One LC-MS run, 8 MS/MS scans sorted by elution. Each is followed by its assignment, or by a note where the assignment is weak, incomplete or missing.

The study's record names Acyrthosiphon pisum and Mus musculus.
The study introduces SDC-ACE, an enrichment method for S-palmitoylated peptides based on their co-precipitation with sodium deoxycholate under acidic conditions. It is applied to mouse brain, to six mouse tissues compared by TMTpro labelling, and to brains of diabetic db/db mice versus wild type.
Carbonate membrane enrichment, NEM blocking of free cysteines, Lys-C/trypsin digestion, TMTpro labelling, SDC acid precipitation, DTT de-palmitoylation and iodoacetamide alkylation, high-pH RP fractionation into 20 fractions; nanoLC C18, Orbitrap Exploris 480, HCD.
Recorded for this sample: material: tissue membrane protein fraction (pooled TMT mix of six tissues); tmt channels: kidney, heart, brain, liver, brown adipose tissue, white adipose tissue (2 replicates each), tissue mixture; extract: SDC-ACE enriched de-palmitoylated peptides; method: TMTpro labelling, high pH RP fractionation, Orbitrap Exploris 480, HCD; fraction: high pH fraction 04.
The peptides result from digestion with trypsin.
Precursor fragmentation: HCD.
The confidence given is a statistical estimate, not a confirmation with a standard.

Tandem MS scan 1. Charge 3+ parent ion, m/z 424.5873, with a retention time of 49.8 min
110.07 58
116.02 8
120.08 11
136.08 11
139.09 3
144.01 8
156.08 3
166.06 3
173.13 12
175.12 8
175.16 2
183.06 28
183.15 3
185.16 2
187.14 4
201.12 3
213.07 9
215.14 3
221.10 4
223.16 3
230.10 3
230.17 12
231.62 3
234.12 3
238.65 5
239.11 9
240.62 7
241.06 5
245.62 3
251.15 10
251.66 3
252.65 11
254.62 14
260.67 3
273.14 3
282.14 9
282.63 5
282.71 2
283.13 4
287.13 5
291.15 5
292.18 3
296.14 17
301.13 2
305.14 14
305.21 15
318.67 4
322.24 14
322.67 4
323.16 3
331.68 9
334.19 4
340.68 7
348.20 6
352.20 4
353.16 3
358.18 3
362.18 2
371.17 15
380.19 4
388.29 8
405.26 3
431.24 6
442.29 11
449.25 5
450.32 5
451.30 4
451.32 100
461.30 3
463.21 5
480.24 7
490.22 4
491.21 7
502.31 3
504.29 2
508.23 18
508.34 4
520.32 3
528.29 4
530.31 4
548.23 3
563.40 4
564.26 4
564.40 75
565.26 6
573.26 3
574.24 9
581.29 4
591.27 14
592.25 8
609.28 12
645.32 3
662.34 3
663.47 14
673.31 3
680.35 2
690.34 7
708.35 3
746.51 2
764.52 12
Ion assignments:
451.32  y1 +K(+304.21)
564.40  y2 +L
282.71  y2++
663.47  y3 +V
764.52  y4 +T
451.30  y5++ +H
371.17  b3 +C(+57.02)PL
508.23  b4 +H
254.62  b4++
609.28  b5 +T
305.14  b5++
708.35  b6 +V
746.51  y4-H2O
442.29  y5-H2O++
353.16  b3-H2O
490.22  b4-H2O
245.62  b4-H2O++
591.27  b5-H2O
296.14  b5-H2O++
690.34  b6-H2O
230.10  a2
480.24  a4
581.29  a5
680.35  a6
173.13  internal TV-CO
201.12  internal TV
221.10  internal HT-H2O
223.16  internal LH-CO
239.11  internal HT
251.15  internal LH
334.19  internal LHT-H2O
348.20  internal PLH
352.20  internal LHT
449.25  internal PLHT
110.07  imm(H)
305.21  intact tag
Candidate sequences:
1. C(+57.02)PLHTVLK(+304.21) [confident]
Calculated mass: 1270.7392 Da
Error: +0.7 ppm
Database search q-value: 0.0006
Measured neutral mass: 1270.740 Da

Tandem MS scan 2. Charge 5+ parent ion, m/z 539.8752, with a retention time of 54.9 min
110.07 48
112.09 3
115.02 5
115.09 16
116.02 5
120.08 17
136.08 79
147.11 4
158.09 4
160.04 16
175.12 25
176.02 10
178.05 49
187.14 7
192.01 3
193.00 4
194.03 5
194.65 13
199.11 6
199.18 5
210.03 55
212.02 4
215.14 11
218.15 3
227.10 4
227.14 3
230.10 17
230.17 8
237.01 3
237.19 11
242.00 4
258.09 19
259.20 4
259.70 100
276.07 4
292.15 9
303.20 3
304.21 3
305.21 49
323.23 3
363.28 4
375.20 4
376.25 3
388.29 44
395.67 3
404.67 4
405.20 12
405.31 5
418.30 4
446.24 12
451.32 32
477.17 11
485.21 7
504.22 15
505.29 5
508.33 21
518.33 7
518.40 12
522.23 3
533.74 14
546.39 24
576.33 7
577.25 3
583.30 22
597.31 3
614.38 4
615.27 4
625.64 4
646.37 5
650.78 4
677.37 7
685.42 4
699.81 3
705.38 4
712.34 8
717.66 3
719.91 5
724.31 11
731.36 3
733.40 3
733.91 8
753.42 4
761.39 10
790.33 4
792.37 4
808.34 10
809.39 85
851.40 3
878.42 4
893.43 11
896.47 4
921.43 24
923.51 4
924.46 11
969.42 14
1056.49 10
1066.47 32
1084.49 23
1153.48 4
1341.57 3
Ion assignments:
175.12  y1 +R
375.20  y3 +AE
446.24  y4 +A
583.30  y5 +H
292.15  y5++
712.34  y6 +E
809.39  y7 +P
405.20  y7++
969.42  y8 +C(+57.02)
485.21  y8++
1066.47  y9 +P
533.74  y9++
615.27  y10++ +Y
625.64  y16+++
546.39  b2 +K(+304.21)I
677.37  b9++
733.91  b10++ +I
158.09  y1-NH3
792.37  y7-NH3
405.31  a1
518.40  a2
110.07  imm(H)
112.09  imm(R-NH3)
120.08  imm(F)
136.08  imm(Y)
305.21  intact tag
Candidate sequences:
1. K(+304.21)IC(+57.02)DGFRATIYPC(+57.02)PEHAAER [fairly confident]
2. (+304.21)-KIC(+57.02)DGFRATIYPC(+57.02)PEHAAER [doubtful]
The doubt is over which residue is modified.
Calculated mass: 2694.3331 Da
Error: +2.4 ppm
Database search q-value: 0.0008
Protein: V-type proton ATPase 116 kDa subunit a 4 (Atp6v0a4, Q920R6)
Protein positions: 237-256
Measured neutral mass: 2694.340 Da

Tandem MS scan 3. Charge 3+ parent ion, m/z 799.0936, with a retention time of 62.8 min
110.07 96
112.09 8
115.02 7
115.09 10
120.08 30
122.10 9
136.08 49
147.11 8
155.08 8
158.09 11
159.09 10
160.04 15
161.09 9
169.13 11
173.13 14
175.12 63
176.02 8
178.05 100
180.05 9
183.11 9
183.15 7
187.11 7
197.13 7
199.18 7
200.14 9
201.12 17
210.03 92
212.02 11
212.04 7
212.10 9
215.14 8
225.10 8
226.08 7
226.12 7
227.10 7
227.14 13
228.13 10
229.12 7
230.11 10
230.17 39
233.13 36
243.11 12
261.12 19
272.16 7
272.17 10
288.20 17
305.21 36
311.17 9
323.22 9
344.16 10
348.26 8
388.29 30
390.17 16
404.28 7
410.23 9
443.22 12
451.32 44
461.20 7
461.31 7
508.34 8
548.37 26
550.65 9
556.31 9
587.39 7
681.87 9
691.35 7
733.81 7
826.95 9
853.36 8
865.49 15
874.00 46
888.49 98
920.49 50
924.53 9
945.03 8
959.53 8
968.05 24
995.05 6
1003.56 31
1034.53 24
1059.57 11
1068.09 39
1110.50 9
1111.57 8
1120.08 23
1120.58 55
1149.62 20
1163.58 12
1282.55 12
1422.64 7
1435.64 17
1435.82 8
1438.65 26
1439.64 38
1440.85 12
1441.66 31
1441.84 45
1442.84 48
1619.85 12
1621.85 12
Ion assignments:
175.12  y1 +R
288.20  y2 +L
587.39  y5 +VSL
1034.53  y9
1163.58  y10 +E
920.49  y13++ +PM(+15.99)K(+304.21)
201.12  b2 +VT
443.22  b4 +QN
556.31  b5 +L
158.09  y1-NH3
888.49  y13-CH4SO++
183.11  b2-H2O
311.17  b3-H2O
173.13  a2
112.09  imm(R-NH3)
305.21  intact tag
Candidate sequences:
1. VTQNLPM(+15.99)K(+304.21)EGC(+57.02)TEVSLLR [fairly confident]
Calculated mass: 2394.2572 Da
Error: +0.8 ppm
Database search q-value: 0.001
Protein: Heterogeneous nuclear ribonucleoprotein U-like protein 2 (Hnrnpul2, Q00PI9)
Protein positions: 296-313
Measured neutral mass: 2394.259 Da

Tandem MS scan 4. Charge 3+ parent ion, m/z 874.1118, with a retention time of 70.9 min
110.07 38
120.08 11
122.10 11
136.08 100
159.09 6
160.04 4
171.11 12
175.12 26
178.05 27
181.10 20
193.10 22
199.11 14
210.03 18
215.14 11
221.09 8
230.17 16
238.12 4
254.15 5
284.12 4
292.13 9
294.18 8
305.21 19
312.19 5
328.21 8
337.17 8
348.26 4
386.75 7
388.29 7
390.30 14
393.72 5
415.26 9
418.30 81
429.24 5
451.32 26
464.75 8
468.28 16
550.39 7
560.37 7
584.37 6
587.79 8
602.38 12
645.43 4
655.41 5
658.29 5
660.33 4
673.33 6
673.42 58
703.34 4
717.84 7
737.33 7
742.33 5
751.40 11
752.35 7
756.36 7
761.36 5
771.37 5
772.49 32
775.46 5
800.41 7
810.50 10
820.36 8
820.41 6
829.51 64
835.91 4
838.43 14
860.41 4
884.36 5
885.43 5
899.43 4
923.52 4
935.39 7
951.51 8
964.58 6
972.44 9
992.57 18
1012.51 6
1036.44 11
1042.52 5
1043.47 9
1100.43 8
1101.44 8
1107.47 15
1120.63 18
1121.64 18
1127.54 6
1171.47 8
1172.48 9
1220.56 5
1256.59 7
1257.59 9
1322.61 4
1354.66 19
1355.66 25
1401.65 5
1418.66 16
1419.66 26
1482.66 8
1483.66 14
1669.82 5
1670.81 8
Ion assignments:
451.32  y1 +K(+304.21)
550.39  y2 +V
810.50  y4 +PY
1042.52  y16++
673.33  b3 +(+304.21)-C(+57.02)AH
337.17  b3++
393.72  b4++ +L
429.24  b5++ +A
464.75  b6++ +A
587.79  b8++ +MD
110.07  imm(H)
136.08  imm(Y)
305.21  intact tag
Candidate sequences:
1. (+304.21)-C(+57.02)AHLAAMDVNGYSDPYVK(+304.21) via the M+1 peak [tentative]
2. (+304.21)-C(+57.02)AHLAAMDVN(+0.98)GYSDPYVK(+304.21) [doubtful]
A deamidated peptide is hard to tell from a heavier isotope of the unmodified one.
Measured neutral mass: 2619.314 Da (M+1 peak)

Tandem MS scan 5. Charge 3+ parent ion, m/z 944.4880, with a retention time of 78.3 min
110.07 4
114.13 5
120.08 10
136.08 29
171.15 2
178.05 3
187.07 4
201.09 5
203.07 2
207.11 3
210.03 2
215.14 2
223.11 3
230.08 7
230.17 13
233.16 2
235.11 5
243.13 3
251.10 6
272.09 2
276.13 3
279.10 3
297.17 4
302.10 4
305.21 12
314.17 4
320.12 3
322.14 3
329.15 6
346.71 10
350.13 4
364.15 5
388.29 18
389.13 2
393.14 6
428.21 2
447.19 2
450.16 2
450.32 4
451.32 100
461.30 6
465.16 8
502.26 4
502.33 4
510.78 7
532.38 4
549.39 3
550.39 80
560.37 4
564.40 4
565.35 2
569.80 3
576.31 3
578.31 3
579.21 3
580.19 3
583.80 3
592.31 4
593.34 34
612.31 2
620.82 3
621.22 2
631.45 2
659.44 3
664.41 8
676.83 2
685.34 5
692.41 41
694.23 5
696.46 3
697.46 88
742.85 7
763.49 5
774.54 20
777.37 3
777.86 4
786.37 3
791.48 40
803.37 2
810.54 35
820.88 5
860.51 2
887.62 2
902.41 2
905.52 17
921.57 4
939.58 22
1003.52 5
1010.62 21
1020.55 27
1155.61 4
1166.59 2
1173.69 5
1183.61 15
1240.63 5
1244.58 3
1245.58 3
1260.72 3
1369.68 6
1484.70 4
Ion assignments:
451.32  y1 +K(+304.21)
550.39  y2 +V
697.46  y3 +F
810.54  y4 +L
939.58  y5 +E
1010.62  y6 +A
1173.69  y7 +Y
1260.72  y8 +S
593.34  b2 +C(+57.02)K(+304.21)
297.17  b2++
692.41  b3 +V
346.71  b3++
791.48  b4 +V
905.52  b5 +N
1020.55  b6 +D
510.78  b6++
1183.61  b7 +Y
592.31  b7++
1240.63  b8 +G
620.82  b8++
1369.68  b9 +E
685.34  b9++
1484.70  b10 +D
742.85  b10++
786.37  b11++ +S
532.38  y2-H2O
921.57  y5-H2O
576.31  b2-NH3
1003.52  b6-NH3
502.26  b6-NH3++
1166.59  b7-NH3
583.80  b7-NH3++
612.31  b8-NH3++
676.83  b9-NH3++
777.37  b11-H2O++
777.86  b11-NH3++
820.88  b12-H2O++
902.41  b13-H2O++
565.35  a2
664.41  a3
763.49  a4
1155.61  a7
187.07  internal GE
201.09  internal AE
203.07  internal DS
207.11  internal YA-CO
215.14  internal EL-CO
223.11  internal SY-CO
230.08  internal ND
235.11  internal YA
243.13  internal EL
251.10  internal SY
279.10  internal DY
302.10  internal GED
314.17  internal AEL
322.14  internal SYA
329.15  internal VND
350.13  internal YGE
364.15  internal YAE
389.13  internal GEDS
393.14  internal NDY
428.21  internal VVND
450.16  internal NDYG
465.16  internal DYGE
631.45  internal K(+304.21)VV
120.08  imm(F)
136.08  imm(Y)
305.21  intact tag
Candidate sequences:
1. C(+57.02)K(+304.21)VVNDYGEDSSYAELFVK(+304.21) [confident]
Calculated mass: 2830.4344 Da
Error: +2.7 ppm
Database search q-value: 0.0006
Protein: Titin (Ttn, A2ASS6)
Protein positions: 33430-33448
Measured neutral mass: 2830.442 Da

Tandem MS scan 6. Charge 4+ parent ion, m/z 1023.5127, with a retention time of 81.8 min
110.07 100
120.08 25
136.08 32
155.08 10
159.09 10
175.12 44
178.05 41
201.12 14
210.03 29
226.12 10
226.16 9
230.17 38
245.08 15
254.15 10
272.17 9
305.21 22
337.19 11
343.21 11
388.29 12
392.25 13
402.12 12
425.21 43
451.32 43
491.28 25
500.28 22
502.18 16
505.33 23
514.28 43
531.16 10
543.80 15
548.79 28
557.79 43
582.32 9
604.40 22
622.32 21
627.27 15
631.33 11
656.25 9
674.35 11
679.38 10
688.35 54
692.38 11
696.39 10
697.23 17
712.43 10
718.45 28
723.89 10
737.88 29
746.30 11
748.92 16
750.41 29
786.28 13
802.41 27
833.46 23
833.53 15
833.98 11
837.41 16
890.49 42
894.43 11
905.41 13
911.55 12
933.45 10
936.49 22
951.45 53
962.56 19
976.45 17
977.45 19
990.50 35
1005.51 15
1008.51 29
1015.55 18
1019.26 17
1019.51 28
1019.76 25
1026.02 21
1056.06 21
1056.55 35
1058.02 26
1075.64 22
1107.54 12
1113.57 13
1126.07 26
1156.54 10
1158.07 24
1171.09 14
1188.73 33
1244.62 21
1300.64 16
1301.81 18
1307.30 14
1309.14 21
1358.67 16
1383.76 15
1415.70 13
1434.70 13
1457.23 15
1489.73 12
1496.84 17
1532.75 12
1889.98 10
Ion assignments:
175.12  y1 +R
425.21  y3 +SY
627.27  y5 +SD
837.41  y7 +PL
894.43  y8 +G
951.45  y9 +G
1383.76  y10 +K(+304.21)
692.38  y10++
1496.84  y11 +L
748.92  y11++
833.98  y13++ +AV
1056.06  y17++
1113.57  y18++ +D
1171.09  y19++ +D
1244.62  y20++ +F
1309.14  y21++ +E
1358.67  y22++ +V
1415.70  y23++ +N
1532.75  y25++ +SF
392.25  b1 +(+304.21)-S
505.33  b2 +I
604.40  b3 +V
718.45  b4 +N
833.46  b5 +N(+0.98)
890.49  b6 +G
514.28  b7++ +H
557.79  b8++ +S
631.33  b9++ +F
688.35  b10++ +N
737.88  b11++ +V
802.41  b12++ +E
933.45  b14++ +FD
1300.64  y21-NH3++
548.79  b8-H2O++
622.32  b9-H2O++
1019.26  precursor-NH3++++
155.08  internal GP
201.12  internal LS
110.07  imm(H)
120.08  imm(F)
136.08  imm(Y)
305.21  intact tag
1019.51  precursor-NH3++++ iso1
1019.76  precursor-NH3++++ iso2
1056.55  y17++ iso1
Candidate sequences:
1. (+304.21)-SIVNN(+0.98)GHSFNVEFDDSQDNAVLK(+304.21)GGPLSDSYR [confident]
Calculated mass: 4090.0165 Da
Error: +1.3 ppm
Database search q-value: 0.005
Measured neutral mass: 4090.022 Da

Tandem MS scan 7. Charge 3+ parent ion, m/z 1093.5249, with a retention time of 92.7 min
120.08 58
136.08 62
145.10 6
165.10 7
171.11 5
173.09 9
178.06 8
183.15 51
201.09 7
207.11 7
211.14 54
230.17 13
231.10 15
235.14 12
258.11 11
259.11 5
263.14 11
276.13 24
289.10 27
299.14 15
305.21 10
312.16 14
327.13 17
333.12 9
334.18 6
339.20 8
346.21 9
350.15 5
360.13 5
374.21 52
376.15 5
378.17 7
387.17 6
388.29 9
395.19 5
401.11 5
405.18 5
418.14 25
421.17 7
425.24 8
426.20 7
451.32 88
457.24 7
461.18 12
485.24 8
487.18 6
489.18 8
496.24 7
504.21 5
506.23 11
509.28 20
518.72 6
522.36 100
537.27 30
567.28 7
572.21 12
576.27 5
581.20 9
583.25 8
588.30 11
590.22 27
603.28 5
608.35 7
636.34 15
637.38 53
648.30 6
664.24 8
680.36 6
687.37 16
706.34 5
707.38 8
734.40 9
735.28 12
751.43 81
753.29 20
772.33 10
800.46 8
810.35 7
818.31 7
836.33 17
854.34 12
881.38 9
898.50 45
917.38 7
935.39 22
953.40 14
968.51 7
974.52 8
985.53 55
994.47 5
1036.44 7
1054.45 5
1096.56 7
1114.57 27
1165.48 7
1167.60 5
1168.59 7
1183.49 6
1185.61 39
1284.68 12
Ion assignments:
451.32  y1 +K(+304.21)
522.36  y2 +A
637.38  y3 +D
751.43  y4 +N
898.50  y5 +F
985.53  y6 +S
1114.57  y7 +E
1185.61  y8 +A
1284.68  y9 +V
173.09  b2 +TA
333.12  b3 +C(+57.02)
461.18  b4 +Q
590.22  b5 +E
753.29  b6 +Y
854.34  b7 +T
953.40  b8 +V
1054.45  b9 +T
1183.49  b10 +E
734.40  y4-NH3
968.51  y6-NH3
1096.56  y7-H2O
1167.60  y8-H2O
1168.59  y8-NH3
572.21  b5-H2O
735.28  b6-H2O
836.33  b7-H2O
935.39  b8-H2O
1036.44  b9-H2O
1165.48  b10-H2O
145.10  a2
171.11  internal VA
183.15  internal PL-CO
201.09  internal AE
211.14  internal PL
231.10  internal TE
235.14  internal YV-CO
258.11  internal QE
263.14  internal YV
276.13  internal FQ
289.10  internal C(+57.02)Q
299.14  internal YY-CO
327.13  internal YY
334.18  internal YVA
339.20  internal QPL
360.13  internal AC(+57.02)Q
374.21  internal PLY
378.17  internal TEF
387.17  internal EFQ-H2O
405.18  internal EFQ
418.14  internal C(+57.02)QE
421.17  internal QEY
426.20  internal YYV
489.18  internal AC(+57.02)QE
506.23  internal TEFQ
537.27  internal PLYY
581.20  internal C(+57.02)QEY
636.34  internal PLYYV
707.38  internal PLYYVA
120.08  imm(F)
136.08  imm(Y)
305.21  intact tag
Candidate sequences:
1. TAC(+57.02)QEYTVTEFQPLYYVAESFNDAK(+304.21) [confident]
Calculated mass: 3277.5450 Da
Error: +2.4 ppm
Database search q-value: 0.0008
Protein: Phenylalanine-4-hydroxylase (Pah, P16331)
Protein positions: 372-396
Measured neutral mass: 3277.553 Da

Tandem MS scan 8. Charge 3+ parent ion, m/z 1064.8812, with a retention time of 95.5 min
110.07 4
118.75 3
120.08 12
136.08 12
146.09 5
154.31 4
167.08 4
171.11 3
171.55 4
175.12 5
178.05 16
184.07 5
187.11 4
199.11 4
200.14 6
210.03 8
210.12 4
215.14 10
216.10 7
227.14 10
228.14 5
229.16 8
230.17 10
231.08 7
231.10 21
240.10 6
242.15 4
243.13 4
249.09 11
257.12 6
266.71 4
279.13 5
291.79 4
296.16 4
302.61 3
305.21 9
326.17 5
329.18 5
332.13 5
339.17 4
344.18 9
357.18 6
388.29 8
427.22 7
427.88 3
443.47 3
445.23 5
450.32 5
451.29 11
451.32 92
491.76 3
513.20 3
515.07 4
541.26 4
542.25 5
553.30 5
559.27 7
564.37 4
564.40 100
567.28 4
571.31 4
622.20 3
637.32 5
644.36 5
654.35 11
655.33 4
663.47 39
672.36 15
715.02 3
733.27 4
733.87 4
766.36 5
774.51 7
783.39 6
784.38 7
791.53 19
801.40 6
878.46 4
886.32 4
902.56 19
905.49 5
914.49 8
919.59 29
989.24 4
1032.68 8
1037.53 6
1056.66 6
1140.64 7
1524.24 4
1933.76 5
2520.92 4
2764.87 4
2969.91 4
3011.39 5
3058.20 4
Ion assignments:
451.32  y1 +K(+304.21)
564.40  y2 +I
663.47  y3 +V
791.53  y4 +Q
919.59  y5 +Q
1032.68  y6 +I
231.10  b2 +TE
344.18  b3 +L
445.23  b4 +T
559.27  b5 +N
672.36  b6 +I
801.40  b7 +E
914.49  b8 +L
774.51  y4-NH3
902.56  y5-NH3
326.17  b3-H2O
427.22  b4-H2O
541.26  b5-H2O
542.25  b5-NH3
654.35  b6-H2O
655.33  b6-NH3
783.39  b7-H2O
644.36  a6
200.14  internal NI-CO
215.14  internal LT
216.10  internal TN
228.14  internal NI
231.08  internal TM(+15.99)-H2O
242.15  internal IQ
243.13  internal EL
249.09  internal TM(+15.99)
257.12  internal QQ
329.18  internal LTN
339.17  internal NIE-H2O
357.18  internal NIE
513.20  internal YTM(+15.99)T
120.08  imm(F)
136.08  imm(Y)
305.21  intact tag
Candidate sequences:
1. TELTNIELLDDFDEYTM(+15.99)TIQQVIK(+304.21) [confident]
Calculated mass: 3191.6120 Da
Error: +3.1 ppm
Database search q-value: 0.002
Protein: Complement C3 (C3, P01027)
Protein positions: 1547-1570
Measured neutral mass: 3191.622 Da